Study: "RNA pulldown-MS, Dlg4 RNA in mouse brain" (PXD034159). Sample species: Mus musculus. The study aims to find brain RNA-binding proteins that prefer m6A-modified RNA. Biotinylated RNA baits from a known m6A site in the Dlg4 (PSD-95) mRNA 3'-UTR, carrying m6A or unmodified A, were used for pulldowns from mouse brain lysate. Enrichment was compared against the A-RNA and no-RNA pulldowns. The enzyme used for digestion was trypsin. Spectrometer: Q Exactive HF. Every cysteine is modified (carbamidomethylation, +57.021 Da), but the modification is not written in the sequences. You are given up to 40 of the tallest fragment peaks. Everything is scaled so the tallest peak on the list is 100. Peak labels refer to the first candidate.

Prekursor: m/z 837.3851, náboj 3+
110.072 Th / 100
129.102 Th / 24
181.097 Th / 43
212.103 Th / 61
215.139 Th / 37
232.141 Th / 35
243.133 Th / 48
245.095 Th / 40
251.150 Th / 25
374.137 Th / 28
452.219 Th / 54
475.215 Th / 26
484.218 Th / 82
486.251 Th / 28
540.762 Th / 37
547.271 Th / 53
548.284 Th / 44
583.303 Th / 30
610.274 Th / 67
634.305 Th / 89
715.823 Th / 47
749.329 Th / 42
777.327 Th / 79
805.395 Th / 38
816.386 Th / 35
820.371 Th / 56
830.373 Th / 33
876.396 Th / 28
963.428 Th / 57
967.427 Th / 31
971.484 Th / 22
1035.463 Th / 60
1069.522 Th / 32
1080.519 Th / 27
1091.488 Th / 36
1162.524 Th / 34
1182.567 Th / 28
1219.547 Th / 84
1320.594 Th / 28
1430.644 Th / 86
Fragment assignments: 547.271 -> y5, 634.305 -> y6, 749.329 -> y7, 820.371 -> y8, 1035.463 -> y10, 1219.547 -> y12, 610.274 -> y12++, 1430.644 -> y14, 715.823 -> y14++, 245.095 -> b2, 374.137 -> b3, 830.373 -> b7, 967.427 -> b8, 484.218 -> b8++, 1080.519 -> b9, 540.762 -> b9++, 129.102 -> y1-H2O, 181.097 -> b2-CH4SO, 475.215 -> b8-H2O++, 212.103 -> int. PN, 251.150 -> int. LH, 110.072 -> Imm-H
Sequences that fit:
1. M(+15.99)PETNQLHLPNPSSQADSPSSEK: 99%
PTMs: oxidation on M1
Formula: C103H164N30O41S
Calculated monoisotopic mass: 2509.1391 Da
Error: -2.2 ppm
Explained intensity: 62%
Bond coverage: 11 of 22
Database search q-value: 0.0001
Order not shown by the fragments: M1-P2, T4-L7, P10-N11, P12-S13, S14-Q15, P19-K23